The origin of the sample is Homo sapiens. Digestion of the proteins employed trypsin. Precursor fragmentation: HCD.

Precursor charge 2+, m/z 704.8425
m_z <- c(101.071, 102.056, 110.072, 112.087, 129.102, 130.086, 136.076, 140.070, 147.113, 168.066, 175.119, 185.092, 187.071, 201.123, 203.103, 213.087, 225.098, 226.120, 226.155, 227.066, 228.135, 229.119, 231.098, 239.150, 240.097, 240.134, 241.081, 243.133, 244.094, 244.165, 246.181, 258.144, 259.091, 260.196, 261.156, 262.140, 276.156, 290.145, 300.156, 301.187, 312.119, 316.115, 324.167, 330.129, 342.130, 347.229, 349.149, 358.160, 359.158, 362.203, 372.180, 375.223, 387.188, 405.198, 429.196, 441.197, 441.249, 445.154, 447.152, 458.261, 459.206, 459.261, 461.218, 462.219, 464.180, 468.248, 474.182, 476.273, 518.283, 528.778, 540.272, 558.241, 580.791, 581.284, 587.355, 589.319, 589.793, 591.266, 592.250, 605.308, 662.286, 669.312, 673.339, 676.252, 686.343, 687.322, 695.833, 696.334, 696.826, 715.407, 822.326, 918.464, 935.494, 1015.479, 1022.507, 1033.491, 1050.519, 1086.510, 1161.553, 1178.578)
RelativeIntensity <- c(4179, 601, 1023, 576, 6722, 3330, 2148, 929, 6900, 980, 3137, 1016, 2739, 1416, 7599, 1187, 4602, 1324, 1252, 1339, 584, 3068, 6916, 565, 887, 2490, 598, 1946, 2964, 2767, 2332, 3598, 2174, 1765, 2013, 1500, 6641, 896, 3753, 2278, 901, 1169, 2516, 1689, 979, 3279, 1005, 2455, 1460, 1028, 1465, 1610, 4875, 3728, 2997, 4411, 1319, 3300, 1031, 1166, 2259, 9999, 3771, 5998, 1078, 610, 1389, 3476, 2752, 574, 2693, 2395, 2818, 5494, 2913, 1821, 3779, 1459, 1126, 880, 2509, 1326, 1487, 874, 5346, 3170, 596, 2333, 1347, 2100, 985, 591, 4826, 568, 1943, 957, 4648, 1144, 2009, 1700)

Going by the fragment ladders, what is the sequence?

The precursor sits at m/z 704.8425 with charge 2+, so the neutral mass is 1407.670 Da.

Stepping through the y ions from the C-terminus, beginning from water plus a proton (19.018):
y1 147.113: +128.095 = K
y2 261.156: +114.043 = N
y3 362.203: +101.047 = T
y4 459.261: +97.058 = P
y5 587.355: +128.094 = K
y6 715.407: +128.052 = Q
y8 935.494: +220.087 = a gap, perhaps G + Y
y9 1050.519: +115.025 = D
y10 1178.578: +128.059 = Q
Delta (MH+ - last y): 230.10 = a gap, perhaps E + T, or M + V

b ions, from the N-terminus, starting at a proton (1.007):
b2 231.098: +230.091 = a gap, perhaps E + T, or M + V
b3 359.158: +128.060 = Q
b4 474.182: +115.024 = D
b? 822.326: +348.144 = residues left unassigned

Partial sequence: (230.091 Da)QD(220.087 Da)QKPTNK.

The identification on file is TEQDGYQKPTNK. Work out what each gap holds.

TE accounts for the 230.091 gap (calc. 230.090).
GY accounts for the 220.087 gap (calc. 220.085).
The peptide's calculated mass is 1407.663 Da.

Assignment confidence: very strong
Interpreted peaks:
ion	m/z
immonium Q	101.071
immonium E	102.056
y1-H2O	129.102
y1-NH3	130.086
immonium Y	136.076
y1	147.113
a2	203.103
b2-H2O	213.087
b2	231.098
y2	261.156
b3-NH3	342.130
internal GYQ	349.149
b3	359.158
y3	362.203
y4-H2O	441.249
y4	459.261
internal QDGY	464.180
y8(2+)	468.248
b4	474.182
y10-H2O(2+)	580.791
y10-NH3(2+)	581.284
y5	587.355
y10(2+)	589.793
b6-H2O	676.252
parent-H2O(2+)	695.833
parent-NH3(2+)	696.334
y6	715.407
b7	822.326
y8-NH3	918.464
y8	935.494
y9-NH3	1033.491
y9	1050.519
y10-NH3	1161.553
y10	1178.578